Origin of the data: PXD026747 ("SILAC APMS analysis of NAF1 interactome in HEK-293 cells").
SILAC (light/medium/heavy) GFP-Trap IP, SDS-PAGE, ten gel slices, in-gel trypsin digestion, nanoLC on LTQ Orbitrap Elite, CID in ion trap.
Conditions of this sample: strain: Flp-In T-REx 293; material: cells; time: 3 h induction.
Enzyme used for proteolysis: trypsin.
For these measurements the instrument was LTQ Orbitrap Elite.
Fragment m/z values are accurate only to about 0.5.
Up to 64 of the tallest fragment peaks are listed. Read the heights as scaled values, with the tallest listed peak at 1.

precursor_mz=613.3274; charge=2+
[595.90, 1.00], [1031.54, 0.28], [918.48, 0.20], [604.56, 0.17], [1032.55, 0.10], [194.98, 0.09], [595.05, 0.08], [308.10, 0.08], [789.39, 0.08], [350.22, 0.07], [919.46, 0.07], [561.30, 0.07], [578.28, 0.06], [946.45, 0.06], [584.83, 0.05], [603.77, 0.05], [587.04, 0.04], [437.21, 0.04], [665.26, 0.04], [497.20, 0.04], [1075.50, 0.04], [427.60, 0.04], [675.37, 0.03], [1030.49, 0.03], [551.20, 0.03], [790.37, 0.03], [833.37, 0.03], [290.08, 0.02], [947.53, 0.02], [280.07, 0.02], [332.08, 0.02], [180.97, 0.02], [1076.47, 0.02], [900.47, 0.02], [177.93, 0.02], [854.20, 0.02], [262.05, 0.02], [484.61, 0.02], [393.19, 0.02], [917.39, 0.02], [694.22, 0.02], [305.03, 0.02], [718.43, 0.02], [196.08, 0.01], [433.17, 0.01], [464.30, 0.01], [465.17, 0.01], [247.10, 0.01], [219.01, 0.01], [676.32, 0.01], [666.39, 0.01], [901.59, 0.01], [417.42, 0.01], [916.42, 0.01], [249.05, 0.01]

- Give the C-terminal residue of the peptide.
  K = lysine.

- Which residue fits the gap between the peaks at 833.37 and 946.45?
  With a residue mass of 113.08, leucine or isoleucine (L/I) matches the gap of 113.08.

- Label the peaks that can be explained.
  393.19,y3+
464.30,y4+
561.30,y5+
675.37,y6+
789.39,y7+
918.48,y8+
1031.54,y9+
584.83,y10++
194.98,b2+
308.10,b3+
437.21,b4+
551.20,b5+
665.26,b6+
833.37,b8+
946.45,b9+
1075.50,b10+
290.08,b3-H2O+
604.56,precursor-H2O++
666.39,b6+ M+1
676.32,y6+ M+1
790.37,y7+ M+1
919.46,y8+ M+1
947.53,b9+ M+1
1032.55,y9+ M+1
1076.47,b10+ M+1

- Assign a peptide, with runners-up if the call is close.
  GHLENNPALEK(+4), probability 0.99

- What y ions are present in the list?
  y3, y4, y5, y6, y7, y8, y9 and y10.

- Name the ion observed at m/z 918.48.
  The ion y8+ gives the peak at m/z 918.48; it corresponds to the last 8 residues (ENNPALEK), charge 1+.